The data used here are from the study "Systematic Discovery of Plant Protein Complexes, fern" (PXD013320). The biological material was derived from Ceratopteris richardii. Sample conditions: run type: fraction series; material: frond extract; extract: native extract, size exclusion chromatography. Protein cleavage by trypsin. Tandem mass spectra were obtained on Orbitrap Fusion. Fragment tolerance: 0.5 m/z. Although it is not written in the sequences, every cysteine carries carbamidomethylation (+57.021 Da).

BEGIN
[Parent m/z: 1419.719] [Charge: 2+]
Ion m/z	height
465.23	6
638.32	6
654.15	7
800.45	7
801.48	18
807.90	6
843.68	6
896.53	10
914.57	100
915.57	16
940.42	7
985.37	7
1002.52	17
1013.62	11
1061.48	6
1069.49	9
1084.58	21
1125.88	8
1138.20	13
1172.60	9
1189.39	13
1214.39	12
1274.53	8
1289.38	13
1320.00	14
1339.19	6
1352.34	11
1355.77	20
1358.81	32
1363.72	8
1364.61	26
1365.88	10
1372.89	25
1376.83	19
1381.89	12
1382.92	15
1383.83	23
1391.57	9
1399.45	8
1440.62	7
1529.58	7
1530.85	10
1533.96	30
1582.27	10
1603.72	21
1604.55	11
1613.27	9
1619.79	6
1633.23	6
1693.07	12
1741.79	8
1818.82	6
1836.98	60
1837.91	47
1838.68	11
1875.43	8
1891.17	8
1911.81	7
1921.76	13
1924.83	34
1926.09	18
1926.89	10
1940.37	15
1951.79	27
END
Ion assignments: 800.45 [y8-NH3+], 896.53 [y9-H2O+], 914.57 [y9+], 915.57 [y9+ 13C], 985.37 [b9-NH3+], 1002.52 [b9+], 1013.62 [y10+], 1084.58 [y11+], 1440.62 [b13+], 1529.58 [y15+], 1818.82 [y18-H2O+], 1836.98 [y18+], 1837.91 [y18+ 13C], 1924.83 [b18+], 1951.79 [y19+]
Peptide call: DSPNFNLVDPPIMNTVAVPSGGWAAIR
Conf.: fairly confident
Calculated mass: 2837.4170 Da
Bond coverage: 7 of 26
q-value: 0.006
Protein's organism: Ceratopteris richardii